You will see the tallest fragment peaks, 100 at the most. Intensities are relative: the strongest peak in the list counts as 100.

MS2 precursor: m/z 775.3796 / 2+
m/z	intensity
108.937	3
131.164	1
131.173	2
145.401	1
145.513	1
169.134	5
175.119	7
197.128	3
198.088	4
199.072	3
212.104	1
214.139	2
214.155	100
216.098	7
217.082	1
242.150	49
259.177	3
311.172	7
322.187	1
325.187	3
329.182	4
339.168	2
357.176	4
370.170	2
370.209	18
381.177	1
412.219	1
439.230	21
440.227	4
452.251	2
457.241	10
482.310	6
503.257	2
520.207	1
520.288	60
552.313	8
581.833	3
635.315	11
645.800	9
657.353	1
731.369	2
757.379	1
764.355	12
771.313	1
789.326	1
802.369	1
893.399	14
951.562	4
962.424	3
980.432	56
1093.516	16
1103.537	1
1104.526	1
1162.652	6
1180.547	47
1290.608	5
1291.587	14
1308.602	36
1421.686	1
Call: [Carbamidomethyl]-ALQSLSEEDPTFR 0.80
Precursor neutral mass: 1548.745 Da
Fragment matches: 175.119 is y1; 198.088 is int. QS-H2O; 199.072 is int. SE-H2O; 214.155 is a2; 216.098 is int. QS; 217.082 is int. SE; 242.150 is b2; 311.172 is int. LQS-H2O; 322.187 is y2; 329.182 is int. LQS; 370.209 is b3; 439.230 is b4-H2O; 457.241 is b4; 503.257 is y4-NH3; 520.288 is y4; 552.313 is b5-H2O; 635.315 is y5; 645.800 is y11-H2O++; 657.353 is b6; 764.355 is y6; 893.399 is y7; 962.424 is y8-H2O; 980.432 is y8; 1093.516 is y9; 1180.547 is y10; 1291.587 is y11-NH3; 1308.602 is y11; 1421.686 is y12

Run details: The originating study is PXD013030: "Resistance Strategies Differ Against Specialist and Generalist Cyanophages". Recorded for this sample: organism: Synechococcus; treatment: cyanophage infection. Cleavage enzyme: trypsin. Instrument used: Q Exactive. Fragmentation used: HCD.